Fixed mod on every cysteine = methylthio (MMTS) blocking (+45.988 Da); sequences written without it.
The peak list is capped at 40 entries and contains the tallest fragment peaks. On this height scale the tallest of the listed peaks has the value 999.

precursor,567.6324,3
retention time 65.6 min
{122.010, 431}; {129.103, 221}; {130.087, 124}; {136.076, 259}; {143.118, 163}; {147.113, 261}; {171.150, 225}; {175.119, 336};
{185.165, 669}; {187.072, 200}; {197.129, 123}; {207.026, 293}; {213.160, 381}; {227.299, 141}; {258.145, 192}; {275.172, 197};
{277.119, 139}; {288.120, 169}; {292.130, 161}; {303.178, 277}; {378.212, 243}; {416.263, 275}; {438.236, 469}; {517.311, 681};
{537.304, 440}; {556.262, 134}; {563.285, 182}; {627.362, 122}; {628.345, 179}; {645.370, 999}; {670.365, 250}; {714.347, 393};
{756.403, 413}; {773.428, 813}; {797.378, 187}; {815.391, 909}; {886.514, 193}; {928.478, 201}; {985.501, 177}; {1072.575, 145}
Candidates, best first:
1) VLEGETGEIQQTIQR, 99%
Chemical formula: C71H121N21O27; Error: +0.8 ppm; Share of listed intensity explained: 49%; Measured neutral mass: 1699.875 Da; Order taken from the database: V1-L2, E3-T6, G7-E8
Peak identities:
175.119: y1
185.165: a2
187.072: internal EG
213.160: b2
288.120: internal GET
303.178: y2
378.212: y6-H2O²⁺
416.263: y3
517.311: y4
627.362: y5-H2O
628.345: y5-NH3
645.370: y5
756.403: y6-NH3
773.428: y6
886.514: y7
1072.575: y9

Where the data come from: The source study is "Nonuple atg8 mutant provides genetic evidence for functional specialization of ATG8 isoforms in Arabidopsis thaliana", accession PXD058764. The sample was taken from Arabidopsis thaliana. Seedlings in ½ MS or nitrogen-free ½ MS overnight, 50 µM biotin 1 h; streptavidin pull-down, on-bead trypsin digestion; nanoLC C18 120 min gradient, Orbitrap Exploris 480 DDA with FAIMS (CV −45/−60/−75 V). Experimental condition: strain: Col-0; material: seedlings, 7-day-old; extract: streptavidin pull-down of biotinylated proteins, on-bead trypsin digest. Proteolysis was carried out with trypsin. Acquisition: HCD on Orbitrap Exploris 480.